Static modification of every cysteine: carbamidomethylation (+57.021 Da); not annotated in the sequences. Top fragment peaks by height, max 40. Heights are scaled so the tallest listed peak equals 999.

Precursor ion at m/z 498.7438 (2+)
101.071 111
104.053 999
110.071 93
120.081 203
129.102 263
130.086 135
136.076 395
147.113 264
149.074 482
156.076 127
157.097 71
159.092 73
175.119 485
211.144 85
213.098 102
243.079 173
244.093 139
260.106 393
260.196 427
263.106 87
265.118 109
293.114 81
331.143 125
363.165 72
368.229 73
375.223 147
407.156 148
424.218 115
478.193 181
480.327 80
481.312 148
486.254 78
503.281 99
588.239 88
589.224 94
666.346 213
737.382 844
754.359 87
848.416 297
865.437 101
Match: MQAYQDIK
Reliability: secure, 99%
Molecular formula: C43H69N11O14S | Calculated monoisotopic mass: 995.4746 Da | Mass error: -1.6 ppm | Share of listed intensity explained: 69%
Interpreted peaks: 147.113 y1 +K | 260.196 y2 +I | 375.223 y3 +D | 503.281 y4 +Q | 666.346 y5 +Y | 737.382 y6 +A | 865.437 y7 +Q | 260.106 b2 +MQ | 331.143 b3 +A | 129.102 y1-H2O | 130.086 y1-NH3 | 486.254 y4-NH3 | 848.416 y7-NH3 | 424.218 y7-H2O++ | 243.079 b2-NH3 | 244.093 int. QD | 363.165 int. QAY | 407.156 int. YQD | 478.193 int. AYQD | 101.071 immonium Q | 104.053 immonium M | 136.076 immonium Y

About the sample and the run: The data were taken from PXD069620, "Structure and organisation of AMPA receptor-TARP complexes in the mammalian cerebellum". Sample from Sus scrofa domesticus. Conditions of this sample: material: cerebellar synaptosome AMPA receptor complexes; treatment: GluA4 nanobody (Nb74) pull-down. Protein digestion was performed with trypsin. The peptide ions were fragmented by HCD; the mass spectrometer was Q Exactive Plus.